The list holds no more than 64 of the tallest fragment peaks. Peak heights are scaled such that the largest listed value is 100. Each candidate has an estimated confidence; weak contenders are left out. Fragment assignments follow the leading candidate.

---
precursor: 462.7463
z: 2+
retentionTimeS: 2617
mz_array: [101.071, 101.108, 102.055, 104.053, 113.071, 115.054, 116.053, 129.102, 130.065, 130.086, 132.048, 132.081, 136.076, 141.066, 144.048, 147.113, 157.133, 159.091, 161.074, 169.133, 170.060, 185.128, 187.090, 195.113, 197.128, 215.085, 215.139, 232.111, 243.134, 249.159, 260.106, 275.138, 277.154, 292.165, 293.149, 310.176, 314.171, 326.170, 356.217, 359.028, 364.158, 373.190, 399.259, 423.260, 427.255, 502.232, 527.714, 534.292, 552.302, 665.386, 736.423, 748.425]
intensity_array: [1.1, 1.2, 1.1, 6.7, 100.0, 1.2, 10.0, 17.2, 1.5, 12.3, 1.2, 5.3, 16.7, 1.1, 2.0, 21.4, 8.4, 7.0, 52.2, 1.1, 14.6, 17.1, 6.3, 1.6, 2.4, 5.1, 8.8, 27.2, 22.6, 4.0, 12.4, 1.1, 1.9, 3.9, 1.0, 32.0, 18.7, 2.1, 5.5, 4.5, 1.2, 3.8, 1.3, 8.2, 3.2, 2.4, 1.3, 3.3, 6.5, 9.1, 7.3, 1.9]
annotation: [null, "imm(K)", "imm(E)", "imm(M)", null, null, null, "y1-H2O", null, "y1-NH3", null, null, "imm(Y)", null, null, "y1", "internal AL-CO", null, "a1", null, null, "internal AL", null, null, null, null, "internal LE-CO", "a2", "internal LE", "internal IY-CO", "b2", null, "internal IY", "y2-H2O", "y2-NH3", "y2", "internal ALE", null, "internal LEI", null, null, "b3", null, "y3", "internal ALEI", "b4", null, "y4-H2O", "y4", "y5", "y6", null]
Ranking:
1. [+57.0215]-MALEIYK (high)
Elemental formula: C42H69N9O12S
Monoisotopic mass: 923.4786 Da
Cleavages seen: 6 of 6
Measured neutral mass: 923.478 Da

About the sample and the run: Species: Mus musculus. Experimental condition: strain: CD1; material: plasma; extract: heparin-bound fraction; health: normal pancreas. Proteins were cut into peptides with trypsin. These spectra were measured on Q Exactive.